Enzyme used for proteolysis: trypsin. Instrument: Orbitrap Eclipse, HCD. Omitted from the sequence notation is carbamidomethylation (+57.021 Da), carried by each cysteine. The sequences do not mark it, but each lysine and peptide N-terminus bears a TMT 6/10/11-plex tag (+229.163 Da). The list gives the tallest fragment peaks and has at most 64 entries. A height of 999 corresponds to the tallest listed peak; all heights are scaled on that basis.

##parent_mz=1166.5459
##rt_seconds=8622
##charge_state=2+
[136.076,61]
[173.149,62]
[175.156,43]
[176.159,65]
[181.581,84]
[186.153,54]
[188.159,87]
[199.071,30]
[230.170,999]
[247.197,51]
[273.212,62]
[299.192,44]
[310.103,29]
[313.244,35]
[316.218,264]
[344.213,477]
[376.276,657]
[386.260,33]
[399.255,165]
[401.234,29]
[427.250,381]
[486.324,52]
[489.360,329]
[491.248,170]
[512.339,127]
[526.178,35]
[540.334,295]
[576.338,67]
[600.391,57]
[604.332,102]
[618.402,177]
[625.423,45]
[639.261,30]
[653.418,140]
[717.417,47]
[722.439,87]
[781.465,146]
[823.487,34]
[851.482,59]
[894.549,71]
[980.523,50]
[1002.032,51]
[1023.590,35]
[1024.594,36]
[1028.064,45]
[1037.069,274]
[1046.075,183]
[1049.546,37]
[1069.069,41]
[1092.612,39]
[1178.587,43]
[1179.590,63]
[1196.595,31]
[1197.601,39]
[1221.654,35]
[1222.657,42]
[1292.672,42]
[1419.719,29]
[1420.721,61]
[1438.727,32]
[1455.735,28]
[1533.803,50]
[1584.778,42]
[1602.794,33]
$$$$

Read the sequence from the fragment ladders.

The uncharged mass of the precursor at m/z 1166.5459 (2+) is 2331.077 Da.

Start at 19.018 (water plus a proton) and follow the y series from the C-terminus:
y1 376.276: +357.258 = K(+229.16)
y2 489.360: +113.084 = L/I
y3 618.402: +129.042 = E
y4 781.465: +163.063 = Y
y5 894.549: +113.084 = L/I
y6 1023.590: +129.041 = E
Remainder from the last y ion to MH+: 1308.49 = an unread stretch

Stepping through the b ions from the N-terminus, beginning from a proton (1.007):
b1 344.213: +343.206 = N with the terminal +229.16
b2 491.248: +147.035 = M(+15.99)
b3 604.332: +113.084 = L/I
b4 717.417: +113.085 = L/I

Between the cleavages of b 717.417 and y 1023.590, by the precursor mass: 592.08 = an unread stretch

That gives NM[+15.9949]LL(592.08 Da)ELYELK; these steps do not settle the rest. Mass does not tell L from I, so L stands for either.

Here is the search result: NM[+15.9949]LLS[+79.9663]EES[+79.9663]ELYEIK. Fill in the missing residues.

S[+79.9663]EES[+79.9663] accounts for the 592.08 gap (calc. 592.082).
Calculated mass 2331.076 Da; observed 2331.077 Da.

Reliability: near certain, 99%
Labelled peaks: 376.276: y1, 489.360: y2, 618.402: y3, 781.465: y4, 894.549: y5, 1023.590: y6, 344.213: b1, 491.248: b2, 604.332: b3, 717.417: b4, 600.391: y3-H2O, 1092.612: y7-H3PO4, 1221.654: y8-H3PO4, 427.250: b2-CH4SO, 540.334: b3-CH4SO, 653.418: b4-CH4SO, 316.218: a1, 576.338: a3, 136.076: Y immonium, 230.170: whole tag, 1024.594: y6 13C, 1222.657: y8-H3PO4 13C